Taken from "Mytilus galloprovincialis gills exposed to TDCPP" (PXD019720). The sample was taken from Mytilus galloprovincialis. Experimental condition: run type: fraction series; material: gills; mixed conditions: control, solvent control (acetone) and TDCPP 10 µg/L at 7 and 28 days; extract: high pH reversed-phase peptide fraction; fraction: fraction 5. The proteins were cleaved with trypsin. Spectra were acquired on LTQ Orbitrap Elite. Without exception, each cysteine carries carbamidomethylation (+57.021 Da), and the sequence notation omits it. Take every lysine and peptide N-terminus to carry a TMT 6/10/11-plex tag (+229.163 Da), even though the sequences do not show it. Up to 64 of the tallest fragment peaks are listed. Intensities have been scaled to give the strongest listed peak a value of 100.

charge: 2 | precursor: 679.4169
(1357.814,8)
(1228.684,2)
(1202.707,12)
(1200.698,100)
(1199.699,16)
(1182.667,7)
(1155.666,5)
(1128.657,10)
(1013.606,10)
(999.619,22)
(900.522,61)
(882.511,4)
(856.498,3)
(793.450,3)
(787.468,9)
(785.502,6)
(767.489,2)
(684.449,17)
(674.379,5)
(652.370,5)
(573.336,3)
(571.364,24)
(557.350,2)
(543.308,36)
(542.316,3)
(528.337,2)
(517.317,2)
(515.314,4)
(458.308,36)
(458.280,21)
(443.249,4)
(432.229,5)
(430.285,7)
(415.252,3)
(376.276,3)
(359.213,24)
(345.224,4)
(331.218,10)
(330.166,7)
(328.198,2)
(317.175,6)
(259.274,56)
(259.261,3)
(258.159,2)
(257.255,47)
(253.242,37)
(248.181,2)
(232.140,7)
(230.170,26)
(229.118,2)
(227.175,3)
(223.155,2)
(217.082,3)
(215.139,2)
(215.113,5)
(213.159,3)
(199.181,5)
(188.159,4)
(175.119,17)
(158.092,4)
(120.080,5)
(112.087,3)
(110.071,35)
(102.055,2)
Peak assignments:
175.119  y_1
232.140  y_2
345.224  y_3
458.308  y_4
573.336  y_5
674.379  y_6
787.468  y_7
999.619  y_9
359.213  b_1
458.280  b_2
571.364  b_3
684.449  b_4
785.502  b_5
900.522  b_6
1013.606  b_7
158.092  y_1-NH3
215.113  y_2-NH3
328.198  y_3-NH3
767.489  b_5-H2O
882.511  b_6-H2O
331.218  a_1
430.285  a_2
1357.814  p
330.166  LTD internal
443.249  LLTD internal
102.055  immonium E
112.087  immonium R-NH3
230.170  whole tag
Candidate: EVLLTDLIGR, near certain, 99%
Mods: only the fixed ones; Precursor error: +1.0 ppm; Bond coverage: 9 of 9; Source protein: Fibrinogen C-terminal domain-containing protein (MGAL_10B085149, A0A8B6EST5); Location: 66-75; Organism: Mytilus galloprovincialis; Neutral mass: 1356.819 Da; Order not fixed by the main ion series: none